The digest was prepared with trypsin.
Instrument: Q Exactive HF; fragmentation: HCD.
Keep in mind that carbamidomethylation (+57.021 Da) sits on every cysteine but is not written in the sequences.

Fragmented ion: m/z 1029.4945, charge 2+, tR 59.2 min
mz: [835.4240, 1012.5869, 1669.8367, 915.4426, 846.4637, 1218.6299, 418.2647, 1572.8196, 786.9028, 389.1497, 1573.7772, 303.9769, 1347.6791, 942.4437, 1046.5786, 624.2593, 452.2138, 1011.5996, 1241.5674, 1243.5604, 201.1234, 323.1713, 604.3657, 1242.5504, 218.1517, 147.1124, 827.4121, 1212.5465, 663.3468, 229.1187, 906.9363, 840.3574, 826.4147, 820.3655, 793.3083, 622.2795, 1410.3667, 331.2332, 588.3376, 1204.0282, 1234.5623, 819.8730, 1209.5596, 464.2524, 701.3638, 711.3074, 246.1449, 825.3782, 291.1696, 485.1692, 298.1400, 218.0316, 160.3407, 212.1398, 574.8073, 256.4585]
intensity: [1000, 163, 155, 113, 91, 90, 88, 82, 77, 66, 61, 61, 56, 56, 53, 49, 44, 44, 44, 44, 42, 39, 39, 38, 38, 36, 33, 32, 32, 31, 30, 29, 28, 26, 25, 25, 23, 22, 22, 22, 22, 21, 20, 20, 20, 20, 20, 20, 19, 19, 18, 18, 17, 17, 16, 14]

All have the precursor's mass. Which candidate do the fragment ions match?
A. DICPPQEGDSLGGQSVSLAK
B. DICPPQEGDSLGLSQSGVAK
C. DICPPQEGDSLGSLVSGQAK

Option A. The matched b and y ions number 17 for A, 14 for B and 14 for C.

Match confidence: 0.99
Ion assignments: y1 = 147.1124, y2 = 218.1517, y3 = 331.2332, y4 = 418.2647, y6 = 604.3657, y9 = 846.4637, y11 = 1046.5786, y13 = 1218.6299, y14 = 1347.6791, y16²⁺ = 786.9028, y17 = 1669.8367, y17²⁺ = 835.4240, y18²⁺ = 915.4426, b2 = 229.1187, b3 = 389.1497, b6 = 711.3074, b7 = 840.3574, y17-H2O²⁺ = 826.4147, y18-NH3²⁺ = 906.9363, a2 = 201.1234, int(PPQ) = 323.1713, int(PPQE) = 452.2138, int(PPQEGD) = 624.2593